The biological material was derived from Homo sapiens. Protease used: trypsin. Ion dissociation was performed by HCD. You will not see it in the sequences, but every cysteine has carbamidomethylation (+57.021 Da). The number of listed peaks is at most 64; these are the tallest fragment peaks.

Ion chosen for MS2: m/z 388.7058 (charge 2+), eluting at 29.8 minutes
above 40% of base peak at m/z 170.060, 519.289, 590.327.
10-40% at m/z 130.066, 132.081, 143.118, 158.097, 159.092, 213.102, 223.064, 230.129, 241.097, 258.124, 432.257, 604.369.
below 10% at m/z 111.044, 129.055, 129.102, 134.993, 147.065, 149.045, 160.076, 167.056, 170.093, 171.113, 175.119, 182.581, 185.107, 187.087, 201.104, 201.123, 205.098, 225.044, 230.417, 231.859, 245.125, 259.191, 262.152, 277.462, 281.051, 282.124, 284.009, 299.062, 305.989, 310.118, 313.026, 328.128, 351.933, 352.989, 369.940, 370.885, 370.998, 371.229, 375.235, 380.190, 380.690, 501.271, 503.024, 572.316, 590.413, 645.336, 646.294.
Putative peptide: WASGLSR
Certainty: 99%
Modifications: none
Calculated mass: 775.3977 Da
Matched intensity: 51%
Stretches of unproven order: none
Peak labels:
| m/z | ion |
|---|---|
| 143.118 | internal GL-CO |
| 159.092 | immonium W |
| 171.113 | internal GL |
| 175.119 | y1 |
| 201.123 | internal LS |
| 230.129 | a2 |
| 245.125 | y2-NH3 |
| 258.124 | b2 |
| 262.152 | y2 |
| 375.235 | y3 |
| 380.190 | p-NH3^2 |
| 432.257 | y4 |
| 519.289 | y5 |
| 572.316 | y6-H2O |
| 590.327 | y6 |